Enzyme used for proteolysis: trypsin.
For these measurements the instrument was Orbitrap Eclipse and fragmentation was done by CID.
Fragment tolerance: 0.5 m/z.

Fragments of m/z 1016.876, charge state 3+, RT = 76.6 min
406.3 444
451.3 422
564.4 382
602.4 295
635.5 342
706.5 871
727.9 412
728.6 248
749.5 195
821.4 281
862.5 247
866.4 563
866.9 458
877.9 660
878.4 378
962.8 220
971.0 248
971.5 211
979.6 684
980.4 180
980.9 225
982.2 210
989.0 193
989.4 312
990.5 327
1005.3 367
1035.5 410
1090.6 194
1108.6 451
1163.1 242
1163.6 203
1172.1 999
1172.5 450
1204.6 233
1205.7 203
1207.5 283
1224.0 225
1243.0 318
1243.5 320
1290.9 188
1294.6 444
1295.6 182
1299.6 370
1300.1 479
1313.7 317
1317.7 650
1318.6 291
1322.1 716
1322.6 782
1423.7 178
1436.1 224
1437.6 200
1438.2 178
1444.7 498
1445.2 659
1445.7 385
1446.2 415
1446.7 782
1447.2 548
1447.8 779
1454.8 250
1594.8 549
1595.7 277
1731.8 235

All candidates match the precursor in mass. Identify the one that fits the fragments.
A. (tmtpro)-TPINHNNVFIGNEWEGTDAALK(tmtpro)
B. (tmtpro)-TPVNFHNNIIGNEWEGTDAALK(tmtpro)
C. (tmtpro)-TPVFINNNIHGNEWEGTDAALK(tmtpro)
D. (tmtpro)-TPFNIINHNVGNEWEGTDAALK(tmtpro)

C ((tmtpro)-TPVFINNNIHGNEWEGTDAALK(tmtpro)). Ion types: b and y; matched: 21 for A, 23 for B, 30 for C and 22 for D.

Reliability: 99%
Ion assignments: 406.3 b1, 451.3 y1, 564.4 y2, 602.4 b3, 635.5 y3, 706.5 y4, 727.9 b10++, 749.5 b4, 821.4 y5, 862.5 b5, 866.4 y13++, 877.9 b13++, 971.0 b14++ or y15-H2O++, 979.6 y7, 980.4 y7 M+1, 1035.5 b15++, 1090.6 b7 or y8-H2O, 1108.6 y8, 1163.1 b18-H2O++, 1172.1 b18++, 1204.6 b8, 1205.7 b8 M+1, 1207.5 b19++, 1224.0 y19++, 1243.5 b20++, 1290.9 b21-H2O++, 1294.6 y9, 1295.6 y9 M+1, 1300.1 b21++, 1317.7 b9, 1318.6 b9 M+1, 1322.6 y21++, 1423.7 y10, 1454.8 b10, 1594.8 y12, 1595.7 y12 M+1, 1731.8 y13